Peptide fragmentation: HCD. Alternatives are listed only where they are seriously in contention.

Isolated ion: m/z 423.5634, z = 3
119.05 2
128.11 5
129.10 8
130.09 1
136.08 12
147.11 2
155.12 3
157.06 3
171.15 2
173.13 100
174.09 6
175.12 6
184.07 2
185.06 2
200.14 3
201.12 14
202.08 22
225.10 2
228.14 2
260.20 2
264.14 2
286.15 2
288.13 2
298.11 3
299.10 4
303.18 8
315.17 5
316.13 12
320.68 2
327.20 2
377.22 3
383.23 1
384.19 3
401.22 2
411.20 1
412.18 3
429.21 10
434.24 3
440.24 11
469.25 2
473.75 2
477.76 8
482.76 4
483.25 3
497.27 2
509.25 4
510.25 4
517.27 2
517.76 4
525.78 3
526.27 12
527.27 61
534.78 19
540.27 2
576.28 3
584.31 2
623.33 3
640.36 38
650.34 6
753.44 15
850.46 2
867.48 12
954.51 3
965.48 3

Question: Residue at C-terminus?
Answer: That is arginine (R).

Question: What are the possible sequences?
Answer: TVNSNLISHQR (0.99)

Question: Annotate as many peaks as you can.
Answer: 173.13 a2; 174.09 int. NS-CO; 175.12 y1; 184.07 int. NS-H2O; 200.14 int. NL-CO; 201.12 b2; 202.08 int. NS; 225.10 int. SH; 228.14 int. NL; 264.14 y4(2+); 286.15 y2-NH3; 298.11 int. NSN-H2O; 303.18 y2; 315.17 b3; 316.13 int. NSN; 320.68 y5(2+); 377.22 y6(2+); 384.19 b4-H2O; 429.21 int. NSNL; 434.24 y7(2+); 440.24 y3; 469.25 y8-NH3(2+); 477.76 y8(2+); 509.25 y4-H2O; 510.25 y4-NH3; 525.78 y9-H2O(2+); 526.27 y9-NH3(2+); 527.27 y4; 534.78 y9(2+); 584.31 y10(2+); 623.33 y5-NH3; 640.36 y5; 753.44 y6; 850.46 y7-NH3; 867.48 y7; 954.51 y8

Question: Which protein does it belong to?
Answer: Zinc finger protein 3 (ZNF3, P17036), residues 182 to 192.